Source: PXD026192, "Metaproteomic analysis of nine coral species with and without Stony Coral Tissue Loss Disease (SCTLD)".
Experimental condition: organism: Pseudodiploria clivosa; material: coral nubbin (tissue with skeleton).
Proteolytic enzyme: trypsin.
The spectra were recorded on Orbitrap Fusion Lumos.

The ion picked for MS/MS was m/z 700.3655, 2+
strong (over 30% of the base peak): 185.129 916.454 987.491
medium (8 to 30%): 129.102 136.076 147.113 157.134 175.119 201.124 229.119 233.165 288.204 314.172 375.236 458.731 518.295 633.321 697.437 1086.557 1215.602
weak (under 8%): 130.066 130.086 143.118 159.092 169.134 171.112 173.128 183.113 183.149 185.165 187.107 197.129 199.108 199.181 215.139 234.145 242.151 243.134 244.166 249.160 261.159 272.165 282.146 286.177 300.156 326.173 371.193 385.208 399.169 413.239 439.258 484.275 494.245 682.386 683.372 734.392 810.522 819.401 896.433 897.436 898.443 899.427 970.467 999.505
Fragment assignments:
916.454	y7
987.491	y8
185.129	b2
157.134	a2
314.172	b3
1086.557	y9
1215.602	y10
458.731	y7++
518.295	y4
175.119	y1
201.124	internal EV-CO
633.321	y5
229.119	internal EV
288.204	y2
819.401	y6
413.239	b4
243.134	internal IE
159.092	imm(W)
215.139	internal IE-CO
899.427	y7-NH3
300.156	internal EVA
286.177	a3
171.112	internal VA
898.443	y7-H2O
282.146	internal EVA-H2O
399.169	internal PWD
143.118	internal VA-CO
484.275	b5
970.467	y8-NH3
494.245	y8++
Likeliest peptide: AIEVAPWDTELR (prob. 99%)
Backbone bonds with an ion: 9 of 11
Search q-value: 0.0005
Residues the ladder does not order: A1-I2, T9-E10